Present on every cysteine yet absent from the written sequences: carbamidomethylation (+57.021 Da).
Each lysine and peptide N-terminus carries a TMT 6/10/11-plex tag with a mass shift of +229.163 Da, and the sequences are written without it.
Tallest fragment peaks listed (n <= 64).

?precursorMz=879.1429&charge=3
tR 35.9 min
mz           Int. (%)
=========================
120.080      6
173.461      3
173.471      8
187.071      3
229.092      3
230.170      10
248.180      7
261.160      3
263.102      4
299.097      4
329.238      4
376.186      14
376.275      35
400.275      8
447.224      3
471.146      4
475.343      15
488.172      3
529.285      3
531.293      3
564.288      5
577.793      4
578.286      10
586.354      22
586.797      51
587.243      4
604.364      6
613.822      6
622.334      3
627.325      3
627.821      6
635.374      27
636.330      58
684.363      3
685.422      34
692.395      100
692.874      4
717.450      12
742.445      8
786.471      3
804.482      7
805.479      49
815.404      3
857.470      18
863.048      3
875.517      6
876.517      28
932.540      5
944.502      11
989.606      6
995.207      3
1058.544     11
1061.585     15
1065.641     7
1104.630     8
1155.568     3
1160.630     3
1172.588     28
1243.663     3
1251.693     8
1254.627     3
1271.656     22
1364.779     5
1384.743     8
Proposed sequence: VAWVGDSNNVLFDLAIGCVK
Est. probability: 99%
PTMs: only the fixed ones
Elemental formula: C114[13C]8H193N27[15N]2O33S
Calculated monoisotopic mass: 2634.4245 Da
Intensity explained: 66%
Cleavages seen: 19 of 19
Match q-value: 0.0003
Source protein: Ornithine carbamoyltransferase, mitochondrial (CTHT_0008700, G0S045)
Observed mass: 2634.407 Da
Assigned peaks: 120.080 -> imm F, 229.092 -> int. NN, 230.170 -> intact tag, 261.160 -> int. LF, 263.102 -> int. FD, 329.238 -> b1, 376.186 -> int. LFD, 376.275 -> y1, 400.275 -> b2, 447.224 -> int. FDLA, 475.343 -> y2, 586.354 -> b3, 635.374 -> y3, 685.422 -> b4, 692.395 -> y4, 742.445 -> b5, 805.479 -> y5, 857.470 -> b6, 876.517 -> y6, 944.502 -> b7, 989.606 -> y7, 1058.544 -> b8, 1104.630 -> y8, 1155.568 -> b9-NH3, 1172.588 -> b9, 1243.663 -> a10, 1251.693 -> y9, 1254.627 -> b10-NH3, 1271.656 -> b10, 1364.779 -> y10, 1384.743 -> b11

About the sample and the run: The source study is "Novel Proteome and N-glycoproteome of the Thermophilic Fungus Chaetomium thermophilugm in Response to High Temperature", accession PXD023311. Source organism: Thermochaetoides thermophila. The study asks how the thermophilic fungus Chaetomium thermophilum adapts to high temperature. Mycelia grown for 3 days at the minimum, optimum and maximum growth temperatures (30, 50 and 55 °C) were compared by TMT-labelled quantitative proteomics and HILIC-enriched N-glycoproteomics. The sample: strain: CGMCC 3.17990; material: mycelium; medium: CCM medium; time: 3 days growth; temperature: 30, 50 and 55 °C mixed in one TMT set; fraction: 17. Proteins were subjected to digestion with trypsin. Fragment spectra were generated by HCD and measured on Q Exactive Plus.